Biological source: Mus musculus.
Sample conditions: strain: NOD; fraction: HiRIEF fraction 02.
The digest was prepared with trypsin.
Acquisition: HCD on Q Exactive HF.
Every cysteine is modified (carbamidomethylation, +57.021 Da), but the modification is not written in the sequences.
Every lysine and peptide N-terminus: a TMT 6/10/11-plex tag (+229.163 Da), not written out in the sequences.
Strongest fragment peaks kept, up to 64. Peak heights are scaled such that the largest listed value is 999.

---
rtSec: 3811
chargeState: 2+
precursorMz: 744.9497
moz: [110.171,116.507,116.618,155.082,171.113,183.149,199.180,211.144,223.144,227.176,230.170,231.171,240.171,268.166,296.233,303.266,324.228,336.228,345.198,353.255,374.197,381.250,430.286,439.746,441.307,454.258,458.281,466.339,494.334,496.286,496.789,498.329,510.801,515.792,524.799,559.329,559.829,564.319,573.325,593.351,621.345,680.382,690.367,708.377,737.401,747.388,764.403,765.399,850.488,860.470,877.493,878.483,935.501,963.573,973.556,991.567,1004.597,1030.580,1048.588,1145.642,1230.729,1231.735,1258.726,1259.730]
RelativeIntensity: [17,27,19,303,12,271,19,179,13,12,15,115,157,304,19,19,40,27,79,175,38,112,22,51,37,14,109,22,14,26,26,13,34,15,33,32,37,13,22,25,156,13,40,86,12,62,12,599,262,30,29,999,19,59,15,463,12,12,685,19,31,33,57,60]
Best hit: DLYSGLIGPLIV (0.99)
Modifications: only the fixed ones
Elemental formula: C68[13C]4H118N13[15N]O19
Monoisotopic mass: 1487.8802 Da
Share of listed intensity explained: 85%
Cleavages seen: 10 of 11
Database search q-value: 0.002
Source protein: Ceruloplasmin (Cp, Q61147)
Protein positions: 883-894
Cleavage: one end was not made by the enzyme
Residues whose order the peaks leave open: I11-V12
What each peak is:
231.171 → y2
441.307 → y4
498.329 → y5
345.198 → b1
458.281 → b2
621.345 → b3
708.377 → b4
765.399 → b5
878.483 → b6
991.567 → b7
1048.588 → b8
1145.642 → b9
1258.726 → b10
690.367 → b4-H2O
747.388 → b5-H2O
860.470 → b6-H2O
973.556 → b7-H2O
1030.580 → b8-H2O
430.286 → a2
593.351 → a3
680.382 → a4
737.401 → a5
850.488 → a6
963.573 → a7
1230.729 → a10
155.082 → internal GP
171.113 → internal GL
183.149 → internal PL-CO
199.180 → internal LI-CO
211.144 → internal PL
227.176 → internal LI
268.166 → internal IGP
324.228 → internal PLI
381.250 → internal LIGP
230.170 → whole tag
1231.735 → a10 isotope
1259.730 → b10 isotope